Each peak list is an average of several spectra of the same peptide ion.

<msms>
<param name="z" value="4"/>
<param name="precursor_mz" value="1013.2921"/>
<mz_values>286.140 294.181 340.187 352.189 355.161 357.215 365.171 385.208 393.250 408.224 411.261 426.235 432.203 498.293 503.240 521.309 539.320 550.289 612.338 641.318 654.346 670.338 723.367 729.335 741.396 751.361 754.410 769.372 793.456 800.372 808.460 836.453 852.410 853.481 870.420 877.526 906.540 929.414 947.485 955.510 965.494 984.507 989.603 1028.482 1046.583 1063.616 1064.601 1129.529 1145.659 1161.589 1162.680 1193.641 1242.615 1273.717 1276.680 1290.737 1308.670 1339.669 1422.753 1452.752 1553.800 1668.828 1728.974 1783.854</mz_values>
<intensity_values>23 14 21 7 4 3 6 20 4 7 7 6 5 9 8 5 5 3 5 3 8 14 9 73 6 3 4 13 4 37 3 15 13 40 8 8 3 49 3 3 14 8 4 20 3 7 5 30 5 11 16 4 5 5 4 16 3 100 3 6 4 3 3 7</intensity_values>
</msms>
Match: DVAVLNQLPLVQPEIVPVGATIDDTLPITVEAPEAC(+57.02)PR
Assignment confidence: high, 99%
Elemental formula: C180H297N45O58S; Calculated mass: 4049.1395 Da; Explained intensity: 78%; From protein: Phenylalanine--tRNA ligase beta subunit (pheT, P07395); Order not shown by the fragments: D1-A3, Q7-L8, P9-L10, P13-V16, P17-I22, P33-E34, C36-R38
What each peak is: {"286.140": "b3", "340.187": "PEI internal", "355.161": "QPE internal", "357.215": "a4", "365.171": "y6 2+", "385.208": "b4", "411.261": "PITV internal", "426.235": "PVGAT internal", "432.203": "y3", "498.293": "b5", "503.240": "y4", "539.320": "PVGATI internal", "612.338": "b6", "670.338": "y12 2+", "723.367": "b7-NH3", "729.335": "y6", "800.372": "y7", "836.453": "b8-NH3", "853.481": "b8", "929.414": "y8", "1028.482": "y9", "1046.583": "b10-NH3", "1063.616": "b10", "1064.601": "b10 iso1", "1129.529": "y10", "1145.659": "b11-NH3", "1161.589": "y22 2+", "1162.680": "b11", "1242.615": "y11", "1273.717": "b12-NH3", "1290.737": "b12", "1339.669": "y12", "1452.752": "y13", "1553.800": "y14", "1668.828": "y15", "1783.854": "y16"}

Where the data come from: Organism(s): Escherichia coli. Acquired with HCD fragmentation.